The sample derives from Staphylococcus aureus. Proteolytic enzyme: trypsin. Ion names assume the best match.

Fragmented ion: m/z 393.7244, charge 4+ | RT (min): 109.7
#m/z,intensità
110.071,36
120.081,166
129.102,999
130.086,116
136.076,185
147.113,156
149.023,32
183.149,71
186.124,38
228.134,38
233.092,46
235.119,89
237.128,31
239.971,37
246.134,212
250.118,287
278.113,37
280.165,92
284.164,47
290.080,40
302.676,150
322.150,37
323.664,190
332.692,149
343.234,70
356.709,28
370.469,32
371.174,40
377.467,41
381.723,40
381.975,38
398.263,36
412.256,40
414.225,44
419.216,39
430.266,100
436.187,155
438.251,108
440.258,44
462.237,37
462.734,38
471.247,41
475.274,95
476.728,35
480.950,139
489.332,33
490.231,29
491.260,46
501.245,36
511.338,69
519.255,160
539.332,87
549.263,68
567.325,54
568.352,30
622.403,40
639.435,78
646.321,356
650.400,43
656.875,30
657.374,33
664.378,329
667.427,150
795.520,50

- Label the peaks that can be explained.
  y1-H2O 129.10
y1-NH3 130.09
y1 147.11
y5++ 323.66
internal-PIC(cam) 371.17
internal-PSVK 412.26
y3 436.19
y11+++ 438.25
internal-VRPS 440.26
y12+++ 480.95
y4 549.26
y5 646.32
y11++ 656.88
y11++ M+1 657.37

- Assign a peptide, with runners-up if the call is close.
  MKVRPSVKPIC(cam)EK, 99%
Likely also present: GKEGFINYPHSPVK [z=4] - b2 186.12, y3 343.23, y4 430.27, b5 519.26, y5 567.33, y6 664.38